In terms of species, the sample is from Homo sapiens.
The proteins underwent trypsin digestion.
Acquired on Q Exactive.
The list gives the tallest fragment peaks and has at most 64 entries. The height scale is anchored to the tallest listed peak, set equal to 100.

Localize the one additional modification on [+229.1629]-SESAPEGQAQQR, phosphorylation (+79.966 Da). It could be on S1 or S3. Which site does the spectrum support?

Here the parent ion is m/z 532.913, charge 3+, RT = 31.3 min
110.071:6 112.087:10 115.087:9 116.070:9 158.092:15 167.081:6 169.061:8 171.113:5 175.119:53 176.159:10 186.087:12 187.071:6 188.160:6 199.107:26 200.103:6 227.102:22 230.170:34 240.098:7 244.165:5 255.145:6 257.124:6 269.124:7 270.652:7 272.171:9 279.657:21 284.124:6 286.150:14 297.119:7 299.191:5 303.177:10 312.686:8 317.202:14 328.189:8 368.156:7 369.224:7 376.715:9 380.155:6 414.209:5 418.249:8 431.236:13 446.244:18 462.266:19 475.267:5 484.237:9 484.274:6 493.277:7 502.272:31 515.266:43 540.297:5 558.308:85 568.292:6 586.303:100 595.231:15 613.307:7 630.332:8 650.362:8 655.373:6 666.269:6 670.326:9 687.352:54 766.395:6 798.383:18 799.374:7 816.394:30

Answer: S3 ([+229.1629]-SES[+79.9663]APEGQAQQR). With the modification on S3 there is a fit to b1 at 317.202 and b2 at 446.244; with it on S1 there is not.

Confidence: very strong, 98%
Interpreted peaks:
mz,ion
586.303,b4-H3PO4
687.352,y6
175.119,y1
515.266,b3-H3PO4
230.170,tag ion
502.272,y4
816.394,y7
199.107,internal-PE-CO
227.102,internal-PE
798.383,y7-H2O
446.244,b2
595.231,b3-H2O
158.092,y1-NH3
317.202,b1
286.150,y2-NH3
431.236,y3
186.087,internal-GQ
303.177,y2
112.087,immonium R-NH3
484.237,y9-NH3²⁺
670.326,y6-NH3
418.249,a2
630.332,y5
169.061,internal-EG-H2O
799.374,y7-NH3
613.307,y5-NH3
666.269,b4-H2O
200.103,internal-QA
187.071,internal-EG
257.124,internal-QQ
284.124,internal-PEG
414.209,y3-NH3